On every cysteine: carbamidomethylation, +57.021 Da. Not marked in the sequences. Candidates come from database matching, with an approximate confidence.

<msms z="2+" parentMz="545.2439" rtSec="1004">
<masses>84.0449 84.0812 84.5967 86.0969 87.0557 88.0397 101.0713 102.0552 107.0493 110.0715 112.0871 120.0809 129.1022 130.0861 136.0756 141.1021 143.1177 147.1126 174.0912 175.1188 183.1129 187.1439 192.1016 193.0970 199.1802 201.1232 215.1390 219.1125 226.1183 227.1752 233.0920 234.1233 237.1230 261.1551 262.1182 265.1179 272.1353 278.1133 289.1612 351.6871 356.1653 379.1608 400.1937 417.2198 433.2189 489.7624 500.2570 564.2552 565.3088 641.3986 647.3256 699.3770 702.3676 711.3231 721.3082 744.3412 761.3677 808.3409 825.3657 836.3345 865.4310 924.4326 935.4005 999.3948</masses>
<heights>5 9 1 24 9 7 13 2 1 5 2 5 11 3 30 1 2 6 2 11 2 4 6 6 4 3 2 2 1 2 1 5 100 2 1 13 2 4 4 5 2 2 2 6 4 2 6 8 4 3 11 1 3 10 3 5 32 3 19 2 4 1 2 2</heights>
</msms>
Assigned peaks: y1 = 175.1188; y2 = 289.1612; y3 = 417.2198; y4 = 564.2552; y5 = 711.3231; y5^2 = 356.1653; y6 = 825.3657; b2 = 265.1179; b3 = 379.1608; y2-NH3 = 272.1353; y3-NH3 = 400.1937; y4-CH4SO = 500.2570; y5-CH4SO = 647.3256; y6-CH4SO = 761.3677; y6-NH3 = 808.3409; y7-CH4SO = 924.4326; a2 = 237.1230; int NF-CO = 234.1233; int NF = 262.1182; int YN = 278.1133; imm(Q-NH3) = 84.0449; imm(N) = 87.0557; imm(Q) = 101.0713; imm(R-NH3) = 112.0871; imm(F) = 120.0809; imm(Y) = 136.0756
Possible identities:
- TYNFM(+15.99)QNR, very strong
Formula: C46H68N14O15S | Mass error: +2.1 ppm | Share of listed intensity explained: 67% | Source protein: Peptide chain release factor 1 (prfA, B5Y8S6) | Protein positions: 309-316 | Residues whose order the peaks leave open: T1-Y2

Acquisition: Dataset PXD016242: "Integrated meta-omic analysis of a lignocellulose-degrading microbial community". Sample details: organism: SEM1b microbial consortium (Ruminiclostridium thermocellum, Coprothermobacter proteolyticus, Methanothermobacter thermautotrophicus and others); material: cells from culture; medium: spruce cellulose medium; time: 23 h. The sample was digested using trypsin. MS2 spectra: HCD, acquired on Q Exactive.